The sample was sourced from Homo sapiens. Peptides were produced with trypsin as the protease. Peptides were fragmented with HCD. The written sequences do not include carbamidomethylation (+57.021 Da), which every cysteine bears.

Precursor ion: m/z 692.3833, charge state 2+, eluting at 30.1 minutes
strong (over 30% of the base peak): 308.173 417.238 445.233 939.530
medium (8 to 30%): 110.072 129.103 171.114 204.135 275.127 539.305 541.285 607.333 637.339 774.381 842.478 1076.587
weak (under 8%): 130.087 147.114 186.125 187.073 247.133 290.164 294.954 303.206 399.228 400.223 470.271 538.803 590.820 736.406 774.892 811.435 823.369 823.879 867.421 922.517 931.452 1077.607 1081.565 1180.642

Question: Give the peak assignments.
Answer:
y1+ 147.114
y2+ 204.135
y3+ 303.206
y8+ 842.478
y9+ 939.530
y9++ 470.271
y10+ 1076.587
y10++ 538.803
y11++ 607.333
b2+ 171.114
b3+ 308.173
b4+ 445.233
b10+ 1081.565
b10++ 541.285
b11+ 1180.642
b11++ 590.820
y1-H2O+ 129.103
y1-NH3+ 130.087
y2-H2O+ 186.125
y4-NH3+ 400.223
y9-NH3+ 922.517
b3-H2O+ 290.164
a4+ 417.238
HH-CO internal 247.133
HH internal 275.127
PPQSLN internal 637.339
immonium H 110.072
y10++ M+1 539.305

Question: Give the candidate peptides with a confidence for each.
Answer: LGHHPPQSLNVGK
Confidence in the match: 99%

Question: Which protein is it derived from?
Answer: F-box only protein 42 (FBXO42, Q6P3S6), residues 621 to 633.

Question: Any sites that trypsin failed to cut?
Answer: Zero missed sites.

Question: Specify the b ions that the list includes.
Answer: b2, b3, b4, b10 and b11.

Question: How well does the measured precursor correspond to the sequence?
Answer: Taking 692.3782 as the calculated m/z, the error equals +7.3 ppm.